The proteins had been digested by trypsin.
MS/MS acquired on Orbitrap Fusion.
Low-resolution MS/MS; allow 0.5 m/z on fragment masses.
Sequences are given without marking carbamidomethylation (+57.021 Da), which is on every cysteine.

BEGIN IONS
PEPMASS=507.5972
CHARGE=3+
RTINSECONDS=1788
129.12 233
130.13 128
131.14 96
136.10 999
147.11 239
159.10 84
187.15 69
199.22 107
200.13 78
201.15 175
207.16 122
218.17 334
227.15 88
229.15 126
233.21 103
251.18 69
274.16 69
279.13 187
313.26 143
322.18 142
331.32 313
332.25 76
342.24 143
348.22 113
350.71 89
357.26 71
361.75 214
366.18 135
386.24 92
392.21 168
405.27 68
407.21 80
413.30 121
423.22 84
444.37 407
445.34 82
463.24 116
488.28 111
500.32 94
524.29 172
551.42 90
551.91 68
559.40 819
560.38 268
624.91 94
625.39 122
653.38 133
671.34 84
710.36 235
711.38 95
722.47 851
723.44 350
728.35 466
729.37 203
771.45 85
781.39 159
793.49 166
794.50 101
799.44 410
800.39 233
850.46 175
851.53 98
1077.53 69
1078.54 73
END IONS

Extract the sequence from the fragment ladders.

With m/z 507.5972 and charge 3+, the precursor has a neutral mass of 1519.770 Da.

y series, C-terminal residue first, counted from water plus a proton (19.018):
y1 147.11: +128.09 = K/Q
y2 218.17: +71.06 = A
y3 331.32: +113.15 = L/I
y4 444.37: +113.05 = L/I
y5 559.40: +115.03 = D
y6 722.47: +163.07 = Y
y7 793.49: +71.02 = A
y8 850.46: +56.97 = G
From the last y ion to the whole peptide (MH+): 670.32 = residues not identified by this step

The b-ion series, read from the N-terminus, with a start of 1.007 (one proton):
b2 229.15: +228.14 = a gap (could be D + L/I, or E + V, or M + P, or N + N, in either order)
b3 366.18: +137.03 = H
b4 423.22: +57.04 = G
b5 524.29: +101.07 = T
b6 671.34: +147.05 = F
b7 728.35: +57.01 = G
b8 799.44: +71.09 = A
b10 1077.53: +278.09 = a gap (could be D + Y, or F + M, or M + M(+15.99), in either order)

Sequence with mass gaps: [gap 228.14]HGTFGAYDLLA(K/Q). L is written for L/I.

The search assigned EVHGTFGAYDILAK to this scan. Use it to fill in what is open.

EV weighs 228.111, for the gap of 228.14.
Calculated mass 1519.767 Da; observed 1519.770 Da.

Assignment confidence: 0.99
Explained peaks: immonium Y (136.10) | y6 (722.47) | y5 (559.40) | b7 (728.35) | b8 (799.44) | y4 (444.37) | y6 isotope (723.44) | y2 (218.17) | y3 (331.32) | y5 isotope (560.38) | y1 (147.11) | b7-H2O (710.36) | y1-H2O (129.12) | b8 isotope (800.39) | y6++ (361.75) | b7 isotope (729.37) | y8 (850.46) | a2 or y2-NH3 (201.15) | b5 (524.29) | y7 (793.49) | b8-H2O (781.39) | y3-H2O (313.26) | b3 (366.18) | b6-H2O (653.38) | b2 (229.15) | b3-H2O (348.22) | y7 isotope (794.50) | y8 isotope (851.53) | b7-H2O isotope (711.38) | b6 (671.34) | b4 (423.22) | y4 isotope (445.34) | b10 (1077.53) | b4-H2O (405.27)